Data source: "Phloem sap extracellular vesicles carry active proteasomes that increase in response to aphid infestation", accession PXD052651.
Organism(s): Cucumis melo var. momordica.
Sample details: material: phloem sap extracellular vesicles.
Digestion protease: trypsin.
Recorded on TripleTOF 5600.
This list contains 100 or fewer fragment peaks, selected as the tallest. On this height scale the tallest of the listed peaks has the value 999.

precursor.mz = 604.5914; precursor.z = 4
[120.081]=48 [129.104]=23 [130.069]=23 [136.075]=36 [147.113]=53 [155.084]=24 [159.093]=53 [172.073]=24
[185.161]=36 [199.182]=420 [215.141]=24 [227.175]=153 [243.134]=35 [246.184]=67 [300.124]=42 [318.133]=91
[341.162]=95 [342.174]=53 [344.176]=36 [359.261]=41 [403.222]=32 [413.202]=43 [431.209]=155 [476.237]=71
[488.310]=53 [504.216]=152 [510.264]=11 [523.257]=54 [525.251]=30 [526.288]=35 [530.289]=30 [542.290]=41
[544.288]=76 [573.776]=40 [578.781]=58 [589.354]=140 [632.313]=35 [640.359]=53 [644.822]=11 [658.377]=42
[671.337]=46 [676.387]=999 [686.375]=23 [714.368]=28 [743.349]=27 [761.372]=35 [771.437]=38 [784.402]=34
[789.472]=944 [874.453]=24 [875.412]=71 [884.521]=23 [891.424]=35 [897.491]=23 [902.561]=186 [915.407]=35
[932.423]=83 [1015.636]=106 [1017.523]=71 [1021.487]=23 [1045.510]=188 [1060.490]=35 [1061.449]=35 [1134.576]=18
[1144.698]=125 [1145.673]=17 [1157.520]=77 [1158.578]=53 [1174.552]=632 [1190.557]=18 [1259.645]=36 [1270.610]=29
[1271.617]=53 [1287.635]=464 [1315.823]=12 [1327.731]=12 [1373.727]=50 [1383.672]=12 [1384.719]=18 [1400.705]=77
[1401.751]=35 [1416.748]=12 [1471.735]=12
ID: LLPGWYKENGIELILSTEIVK
Conf.: 99%
Modified residues: none; Monoisotopic mass: 2414.3461 Da; Mass error: -4.0 ppm; Share of listed intensity explained: 51%; Bond coverage: 12 of 20; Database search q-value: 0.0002; Protein: monodehydroascorbate reductase (NADH) (E5676_scaffold352G003660, A0A5D3DNM4)
Peak annotations: {"y1-H2O": 129.104, "immonium Y": 136.075, "y1": 147.113, "immonium W": 159.093, "int(NG)": 172.073, "a2": 199.182, "int(IE-CO)": 215.141, "b2": 227.175, "int(IE)": 243.134, "y2": 246.184, "int(PGW)": 341.162, "y3": 359.261, "y4": 488.310, "b9-H2O²⁺": 542.290, "y5": 589.354, "y6-H2O": 658.377, "y6": 676.387, "y7": 789.472, "y8": 902.561, "y9": 1015.636, "y10": 1144.698, "b10": 1158.578, "b12-NH3": 1383.672, "b12": 1400.705}